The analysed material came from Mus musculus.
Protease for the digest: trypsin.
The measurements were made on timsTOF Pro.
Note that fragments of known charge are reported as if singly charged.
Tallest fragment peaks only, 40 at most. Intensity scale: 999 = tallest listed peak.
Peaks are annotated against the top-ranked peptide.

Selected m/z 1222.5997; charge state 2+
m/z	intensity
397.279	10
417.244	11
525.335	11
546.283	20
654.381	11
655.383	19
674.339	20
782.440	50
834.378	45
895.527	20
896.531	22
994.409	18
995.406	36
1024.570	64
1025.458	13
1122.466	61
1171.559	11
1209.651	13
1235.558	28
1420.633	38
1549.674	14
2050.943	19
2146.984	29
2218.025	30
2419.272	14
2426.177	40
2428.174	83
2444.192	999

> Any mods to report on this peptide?
Yes. Modification entry: carbamidomethylation on C14 and carbamidomethylation on C15.

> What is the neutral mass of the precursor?
The value is 2443.185 Da, the product of (m/z − 1.00728) and 2.

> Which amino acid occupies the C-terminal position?
Arginine (R).

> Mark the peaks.
y3 +ELR	417.244
y4 +E	546.283
y5 +Q	674.339
y6 +C(cam)	834.378
y7 +C(cam)	994.409
y8 +Q	1122.466
y9 +L	1235.558
y11 +GQ	1420.633
y12 +E	1549.674
y17	2146.984
y18 +A	2218.025
b4	397.279
b5 +Q	525.335
b6 +E	654.381
b7 +Q	782.440
b8 +L	895.527
b9 +E	1024.570
b11 +GQ	1209.651
parent	2444.192
b8 iso1	896.531

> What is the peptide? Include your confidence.
#1 LLAVQEQLEGQLQC(cam)C(cam)QEELR	secure, 99%

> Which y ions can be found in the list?
y3, y4, y5, y6, y7, y8, y9, y11, y12, y17 and y18.

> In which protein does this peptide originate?
Coiled-coil domain-containing protein 136 (Ccdc136, Q3TVA9), residues 941 to 960.

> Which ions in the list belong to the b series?
b4, b5, b6, b7, b8, b9 and b11.

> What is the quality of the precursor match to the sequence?
That is an error of +0.5 ppm, since the calculated m/z is 1222.5990.